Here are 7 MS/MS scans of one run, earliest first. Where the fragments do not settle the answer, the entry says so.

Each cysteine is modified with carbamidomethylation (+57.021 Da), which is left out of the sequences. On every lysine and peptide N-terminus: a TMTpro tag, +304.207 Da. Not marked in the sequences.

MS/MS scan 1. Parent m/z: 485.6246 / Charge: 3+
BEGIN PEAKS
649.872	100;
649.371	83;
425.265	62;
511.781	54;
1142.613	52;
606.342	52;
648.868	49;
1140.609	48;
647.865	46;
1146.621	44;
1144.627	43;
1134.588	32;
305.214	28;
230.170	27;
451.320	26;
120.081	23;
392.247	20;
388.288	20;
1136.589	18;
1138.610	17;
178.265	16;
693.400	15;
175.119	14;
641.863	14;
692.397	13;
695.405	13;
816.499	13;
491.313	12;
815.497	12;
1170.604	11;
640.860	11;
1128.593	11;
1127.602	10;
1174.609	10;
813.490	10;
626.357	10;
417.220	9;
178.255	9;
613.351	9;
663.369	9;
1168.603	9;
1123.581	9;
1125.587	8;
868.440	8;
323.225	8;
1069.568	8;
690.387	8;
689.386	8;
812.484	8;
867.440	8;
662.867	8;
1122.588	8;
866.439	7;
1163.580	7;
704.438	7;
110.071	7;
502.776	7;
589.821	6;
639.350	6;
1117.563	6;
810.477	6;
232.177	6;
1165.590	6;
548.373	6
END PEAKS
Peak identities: 451.320 -> y1 +K; 425.265 -> y4++ +QNR; 392.247 -> b1 +S; 491.313 -> b2 +V; 606.342 -> b3 +D; 502.776 -> b6++ +QNR; 704.438 -> y3-NH3; 305.214 -> cleaved tag
Best hit: SVDQNRK (25%)

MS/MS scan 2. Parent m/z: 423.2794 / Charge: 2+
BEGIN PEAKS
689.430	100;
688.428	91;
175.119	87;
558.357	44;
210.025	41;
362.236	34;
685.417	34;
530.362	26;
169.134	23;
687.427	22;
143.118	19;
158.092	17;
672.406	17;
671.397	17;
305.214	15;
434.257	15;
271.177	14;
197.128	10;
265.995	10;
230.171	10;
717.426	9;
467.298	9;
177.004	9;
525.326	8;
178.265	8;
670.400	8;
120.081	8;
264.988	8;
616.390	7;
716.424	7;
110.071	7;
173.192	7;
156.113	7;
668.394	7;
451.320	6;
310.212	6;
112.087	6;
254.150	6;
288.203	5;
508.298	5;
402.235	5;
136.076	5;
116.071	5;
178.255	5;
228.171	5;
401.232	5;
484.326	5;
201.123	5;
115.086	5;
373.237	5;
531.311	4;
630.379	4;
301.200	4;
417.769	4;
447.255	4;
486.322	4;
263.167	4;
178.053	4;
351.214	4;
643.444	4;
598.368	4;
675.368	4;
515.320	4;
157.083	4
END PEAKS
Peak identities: nothing assigned
Best hit: no peptide assigned

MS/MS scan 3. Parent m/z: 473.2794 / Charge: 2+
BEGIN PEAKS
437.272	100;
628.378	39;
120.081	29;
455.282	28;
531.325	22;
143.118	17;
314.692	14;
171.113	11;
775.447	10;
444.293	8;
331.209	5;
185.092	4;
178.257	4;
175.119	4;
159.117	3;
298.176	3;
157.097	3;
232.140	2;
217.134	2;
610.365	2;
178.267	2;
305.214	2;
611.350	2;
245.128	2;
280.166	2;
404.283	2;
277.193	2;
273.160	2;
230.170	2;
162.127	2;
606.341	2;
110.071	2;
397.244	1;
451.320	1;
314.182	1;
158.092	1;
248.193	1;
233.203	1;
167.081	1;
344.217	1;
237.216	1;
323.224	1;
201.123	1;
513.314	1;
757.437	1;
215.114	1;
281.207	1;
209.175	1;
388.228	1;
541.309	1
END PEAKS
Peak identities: nothing assigned
Best hit: no confident match

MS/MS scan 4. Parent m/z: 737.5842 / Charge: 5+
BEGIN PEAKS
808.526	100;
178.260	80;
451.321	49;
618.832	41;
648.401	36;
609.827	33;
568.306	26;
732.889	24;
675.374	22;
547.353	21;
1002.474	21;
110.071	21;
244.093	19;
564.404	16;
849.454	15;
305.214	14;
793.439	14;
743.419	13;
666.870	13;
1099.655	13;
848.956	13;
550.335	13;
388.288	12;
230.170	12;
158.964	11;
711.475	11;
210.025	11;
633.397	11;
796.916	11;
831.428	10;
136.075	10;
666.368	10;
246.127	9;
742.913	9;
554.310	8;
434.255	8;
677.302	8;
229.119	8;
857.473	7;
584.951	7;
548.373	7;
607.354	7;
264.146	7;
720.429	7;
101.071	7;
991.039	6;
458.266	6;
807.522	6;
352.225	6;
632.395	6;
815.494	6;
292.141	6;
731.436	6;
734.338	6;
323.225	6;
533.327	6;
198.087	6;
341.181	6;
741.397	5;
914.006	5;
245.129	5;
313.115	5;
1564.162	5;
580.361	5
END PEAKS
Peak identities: nothing assigned
Best hit: no peptide assigned

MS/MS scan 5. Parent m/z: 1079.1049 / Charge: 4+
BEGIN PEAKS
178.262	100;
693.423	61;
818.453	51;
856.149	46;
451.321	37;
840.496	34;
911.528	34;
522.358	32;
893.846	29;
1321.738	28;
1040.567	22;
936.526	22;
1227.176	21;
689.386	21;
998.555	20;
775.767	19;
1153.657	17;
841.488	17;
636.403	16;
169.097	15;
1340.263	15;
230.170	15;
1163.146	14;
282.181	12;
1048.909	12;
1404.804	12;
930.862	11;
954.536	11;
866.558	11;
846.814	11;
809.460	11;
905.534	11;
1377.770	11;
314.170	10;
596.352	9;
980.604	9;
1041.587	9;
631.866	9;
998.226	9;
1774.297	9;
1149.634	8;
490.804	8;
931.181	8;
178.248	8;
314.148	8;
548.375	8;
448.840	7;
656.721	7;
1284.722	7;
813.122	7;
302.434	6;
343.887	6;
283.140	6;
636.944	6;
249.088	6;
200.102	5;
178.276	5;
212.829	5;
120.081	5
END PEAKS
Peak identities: nothing assigned
Best hit: no reliable match
Seems to contain ions of: KENPNANKGTLEDQIIQANPALEAFGNAK [z=4] - 451.321 -> y1; 522.358 -> y2; 636.403 -> y3; 693.423 -> y4; 840.496 -> y5; 866.558 -> b2; 911.528 -> y6; 980.604 -> b3; 1040.567 -> y7; 1153.657 -> y8; 1321.738 -> y10

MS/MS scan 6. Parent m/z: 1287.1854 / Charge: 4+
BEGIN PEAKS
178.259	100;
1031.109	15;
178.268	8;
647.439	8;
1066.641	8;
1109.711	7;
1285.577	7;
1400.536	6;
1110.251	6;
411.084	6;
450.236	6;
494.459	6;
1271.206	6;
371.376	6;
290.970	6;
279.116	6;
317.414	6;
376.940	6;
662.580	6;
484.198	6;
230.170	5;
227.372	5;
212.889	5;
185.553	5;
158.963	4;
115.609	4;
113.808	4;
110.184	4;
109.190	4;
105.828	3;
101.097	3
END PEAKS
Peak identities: nothing assigned
Best hit: unidentified

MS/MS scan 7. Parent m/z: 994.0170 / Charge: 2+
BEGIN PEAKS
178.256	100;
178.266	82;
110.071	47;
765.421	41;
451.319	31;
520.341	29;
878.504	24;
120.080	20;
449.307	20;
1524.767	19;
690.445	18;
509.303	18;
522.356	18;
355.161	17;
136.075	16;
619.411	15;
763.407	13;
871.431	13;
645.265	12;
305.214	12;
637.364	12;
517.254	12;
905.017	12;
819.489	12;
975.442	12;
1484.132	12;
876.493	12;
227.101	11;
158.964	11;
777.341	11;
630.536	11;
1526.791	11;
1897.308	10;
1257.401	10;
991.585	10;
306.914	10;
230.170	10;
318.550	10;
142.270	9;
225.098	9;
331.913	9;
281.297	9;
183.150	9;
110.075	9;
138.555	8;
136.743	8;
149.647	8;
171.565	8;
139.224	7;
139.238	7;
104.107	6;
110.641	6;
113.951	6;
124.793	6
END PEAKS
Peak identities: nothing assigned
Best hit: none found

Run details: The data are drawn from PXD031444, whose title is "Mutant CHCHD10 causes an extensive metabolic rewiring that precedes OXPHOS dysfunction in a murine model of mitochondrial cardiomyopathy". The sample was obtained from Mus musculus. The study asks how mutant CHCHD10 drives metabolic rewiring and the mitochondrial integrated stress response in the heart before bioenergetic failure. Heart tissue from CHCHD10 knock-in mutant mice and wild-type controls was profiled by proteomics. Sample conditions: material: heart. Proteins were subjected to digestion with trypsin. How were the spectra acquired? On Orbitrap Fusion Lumos, using HCD.